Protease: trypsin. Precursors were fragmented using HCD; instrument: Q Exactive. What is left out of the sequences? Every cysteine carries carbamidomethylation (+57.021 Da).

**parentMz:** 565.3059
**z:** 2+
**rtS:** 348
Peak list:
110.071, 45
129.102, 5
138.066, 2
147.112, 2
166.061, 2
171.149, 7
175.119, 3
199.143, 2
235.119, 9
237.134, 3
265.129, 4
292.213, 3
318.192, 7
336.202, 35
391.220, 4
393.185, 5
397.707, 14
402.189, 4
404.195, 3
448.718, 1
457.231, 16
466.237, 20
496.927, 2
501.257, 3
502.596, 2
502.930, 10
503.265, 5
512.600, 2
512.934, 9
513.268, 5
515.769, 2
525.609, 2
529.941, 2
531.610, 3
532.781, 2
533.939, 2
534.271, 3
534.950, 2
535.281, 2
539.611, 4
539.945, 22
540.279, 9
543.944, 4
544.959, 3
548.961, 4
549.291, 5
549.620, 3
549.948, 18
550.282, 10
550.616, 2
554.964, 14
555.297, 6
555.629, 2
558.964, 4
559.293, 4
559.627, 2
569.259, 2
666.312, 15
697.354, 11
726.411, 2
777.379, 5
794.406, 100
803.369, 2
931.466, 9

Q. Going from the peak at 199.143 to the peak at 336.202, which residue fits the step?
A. The step is 137.059; histidine (H) has residue mass 137.059 and matches it.

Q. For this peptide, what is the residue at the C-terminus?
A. Lysine, K.

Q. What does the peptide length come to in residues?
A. The peptide is 9 residues long.

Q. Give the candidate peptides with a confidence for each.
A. VVHPHRPCK (almost certain)

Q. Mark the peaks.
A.
ion	m/z
y6	794.406
imm H	110.071
b3	336.202
y7++	466.237
y6++	397.707
y5	697.354
y7	931.466
internal-HP	235.119
b3-H2O	318.192
a2	171.149
y1-H2O	129.102
y6-NH3	777.379
internal-PHR	391.220
internal-VH	237.134
y3	404.195
y8++	515.769
b6	726.411
y1	147.112
b2	199.143